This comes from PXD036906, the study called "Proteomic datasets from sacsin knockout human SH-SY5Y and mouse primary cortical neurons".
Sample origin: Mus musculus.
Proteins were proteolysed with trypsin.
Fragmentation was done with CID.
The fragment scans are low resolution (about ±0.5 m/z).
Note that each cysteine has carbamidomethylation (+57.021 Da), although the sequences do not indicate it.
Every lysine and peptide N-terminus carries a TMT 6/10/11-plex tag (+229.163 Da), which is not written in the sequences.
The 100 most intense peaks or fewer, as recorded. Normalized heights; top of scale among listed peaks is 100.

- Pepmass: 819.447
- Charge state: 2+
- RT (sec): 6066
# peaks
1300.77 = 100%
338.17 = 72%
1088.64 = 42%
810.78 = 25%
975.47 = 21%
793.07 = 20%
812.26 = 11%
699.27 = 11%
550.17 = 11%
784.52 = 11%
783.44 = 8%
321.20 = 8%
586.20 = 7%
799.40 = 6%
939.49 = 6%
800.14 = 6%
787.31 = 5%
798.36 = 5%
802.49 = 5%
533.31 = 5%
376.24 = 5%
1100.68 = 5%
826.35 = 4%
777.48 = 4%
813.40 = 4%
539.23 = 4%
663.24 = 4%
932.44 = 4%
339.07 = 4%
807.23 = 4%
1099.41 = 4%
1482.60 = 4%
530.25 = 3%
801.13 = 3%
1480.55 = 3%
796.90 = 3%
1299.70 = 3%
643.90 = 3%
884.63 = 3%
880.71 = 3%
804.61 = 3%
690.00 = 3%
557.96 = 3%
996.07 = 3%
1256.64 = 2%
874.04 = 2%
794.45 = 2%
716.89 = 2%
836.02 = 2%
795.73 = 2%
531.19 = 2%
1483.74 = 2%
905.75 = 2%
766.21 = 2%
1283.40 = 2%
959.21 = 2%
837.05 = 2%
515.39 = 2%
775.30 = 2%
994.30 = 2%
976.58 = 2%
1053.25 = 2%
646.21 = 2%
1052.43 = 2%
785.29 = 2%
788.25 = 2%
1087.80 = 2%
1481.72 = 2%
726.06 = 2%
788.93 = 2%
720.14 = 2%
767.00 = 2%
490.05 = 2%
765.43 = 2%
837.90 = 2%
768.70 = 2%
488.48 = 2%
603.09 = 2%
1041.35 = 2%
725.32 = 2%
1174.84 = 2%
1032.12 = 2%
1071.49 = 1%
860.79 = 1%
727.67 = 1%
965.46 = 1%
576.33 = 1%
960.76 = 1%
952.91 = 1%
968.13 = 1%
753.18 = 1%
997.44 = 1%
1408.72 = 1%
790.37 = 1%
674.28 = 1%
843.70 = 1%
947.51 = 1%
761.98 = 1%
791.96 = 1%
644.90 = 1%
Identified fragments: 321.20 (y2-NH3), 338.17 (y2), 515.39 (b3), 550.17 (y4), 586.20 (b4), 646.21 (y5-NH3), 663.24 (y5), 699.27 (b5), 784.52 (a6), 794.45 (b6-H2O), 812.26 (b6), 813.40 (b6 isotope), 826.35 (y6), 939.49 (y7), 975.47 (b7), 976.58 (b7 isotope), 1088.64 (b8), 1300.77 (b10)
Candidate sequences:
- GNNALLYIPDYR | 0.99
PTMs: only the fixed ones
Formula: C72[13C]4H117N18[15N]O21
Intensity explained: 56%
Organism: Mus musculus
Order not shown by the fragments: G1-N3, P9-D10, Y11-R12